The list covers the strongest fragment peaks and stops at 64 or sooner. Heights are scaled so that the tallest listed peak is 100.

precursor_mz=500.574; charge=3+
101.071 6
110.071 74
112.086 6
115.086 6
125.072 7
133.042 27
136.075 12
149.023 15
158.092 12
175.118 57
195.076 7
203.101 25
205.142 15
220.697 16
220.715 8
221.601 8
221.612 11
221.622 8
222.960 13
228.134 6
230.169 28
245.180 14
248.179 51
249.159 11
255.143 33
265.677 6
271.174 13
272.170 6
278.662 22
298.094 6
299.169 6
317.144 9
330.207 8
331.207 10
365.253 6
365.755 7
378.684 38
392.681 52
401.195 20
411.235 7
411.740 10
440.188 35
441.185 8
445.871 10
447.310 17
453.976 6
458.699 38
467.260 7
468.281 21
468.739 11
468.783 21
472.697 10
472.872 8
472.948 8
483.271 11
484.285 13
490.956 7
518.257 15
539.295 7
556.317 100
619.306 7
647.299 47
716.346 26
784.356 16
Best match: (tmt)-C(cam)QEHC(cam)PQGVR [99%]
Calculated monoisotopic mass: 1498.6972 Da; Matched intensity: 46%; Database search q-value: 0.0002
Ion assignments: Imm-Q 101.071 | Imm-H 110.071 | Imm-R-NH3 112.086 | Imm-C(cam) 133.042 | y1-NH3 158.092 | y1 175.118 | y4-NH3 2+ 221.622 | whole tag 230.169 | y5 2+ 278.662 | int. HC(cam) 298.094 | y3 331.207 | b4 2+ 392.681 | b5 2+ 472.697 | b2 518.257 | y5-NH3 539.295 | y5 556.317 | a3 619.306 | b3 647.299 | y6 716.346 | b4 784.356

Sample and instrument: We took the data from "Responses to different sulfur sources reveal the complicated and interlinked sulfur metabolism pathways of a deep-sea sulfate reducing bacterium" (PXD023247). Sampled organism(s): Oceanidesulfovibrio marinus. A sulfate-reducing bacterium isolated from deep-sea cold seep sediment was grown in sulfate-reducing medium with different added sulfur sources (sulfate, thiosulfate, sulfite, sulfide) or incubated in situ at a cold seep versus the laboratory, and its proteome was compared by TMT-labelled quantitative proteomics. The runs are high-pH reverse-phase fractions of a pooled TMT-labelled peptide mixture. Experimental condition: run type: fraction series; strain: CS1; material: cells. Cleaved with trypsin. Note that the data were acquired on Q Exactive Plus with HCD fragmentation.